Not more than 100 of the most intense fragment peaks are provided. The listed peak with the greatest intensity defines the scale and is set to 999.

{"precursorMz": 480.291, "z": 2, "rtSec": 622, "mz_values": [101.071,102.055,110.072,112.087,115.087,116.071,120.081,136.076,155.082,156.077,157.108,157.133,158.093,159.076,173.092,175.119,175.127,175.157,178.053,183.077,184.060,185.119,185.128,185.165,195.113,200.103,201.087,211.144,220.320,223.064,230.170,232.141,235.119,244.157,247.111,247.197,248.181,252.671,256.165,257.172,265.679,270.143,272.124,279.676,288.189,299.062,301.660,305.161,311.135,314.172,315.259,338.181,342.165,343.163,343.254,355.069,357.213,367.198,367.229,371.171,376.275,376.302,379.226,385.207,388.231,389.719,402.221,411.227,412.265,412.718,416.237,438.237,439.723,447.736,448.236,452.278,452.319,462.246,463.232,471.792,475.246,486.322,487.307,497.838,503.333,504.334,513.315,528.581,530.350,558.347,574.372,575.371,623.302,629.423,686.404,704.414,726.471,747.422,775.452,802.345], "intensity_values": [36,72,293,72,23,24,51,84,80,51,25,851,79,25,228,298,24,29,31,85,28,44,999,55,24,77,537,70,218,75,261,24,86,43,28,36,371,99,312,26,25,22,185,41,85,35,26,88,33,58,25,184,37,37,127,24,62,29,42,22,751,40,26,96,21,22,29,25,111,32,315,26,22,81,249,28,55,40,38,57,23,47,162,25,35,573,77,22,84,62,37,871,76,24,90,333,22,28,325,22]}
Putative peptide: ALAEAQK(tmt) - high
Mods: a TMT 6/10/11-plex tag on K7; Molecular formula: C39[13C]4H75N10[15N]O13; Monoisotopic mass: 958.5650 Da; Explained intensity: 59%; Backbone bonds with an ion: 5 of 6; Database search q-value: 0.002; Source protein: C4-dicarboxylate ABC transporter substrate-binding protein (DQK91_02430, A0A6P1ZLW4); Observed mass: 958.567 Da; Order taken from the database: A1-L2
Marked peaks: Q immonium = 101.071, E immonium = 102.055, a2 = 157.133, int. AE-28 = 173.092, int. AE-18 = 183.077, b2 = 185.128, int. AQ = 200.103, int. AE = 201.087, tag ion = 230.170, b3 = 256.165, int. AEA = 272.124, int. LAE = 314.172, a4 = 357.213, b4-18 = 367.198, y1 = 376.275, y5-18(2+) = 379.226, b4 = 385.207, y5(2+) = 388.231, b5-18 = 438.237, y2-18 = 486.322, y2-17 = 487.307, y2 = 504.334, y3-17 = 558.347, y3 = 575.371, y4-18 = 686.404, y4 = 704.414, y5 = 775.452

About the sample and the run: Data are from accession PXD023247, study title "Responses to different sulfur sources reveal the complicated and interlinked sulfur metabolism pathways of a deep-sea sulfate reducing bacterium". Biological source: Oceanidesulfovibrio marinus. Cleaved with trypsin. Note that the data were acquired on Q Exactive Plus with HCD fragmentation.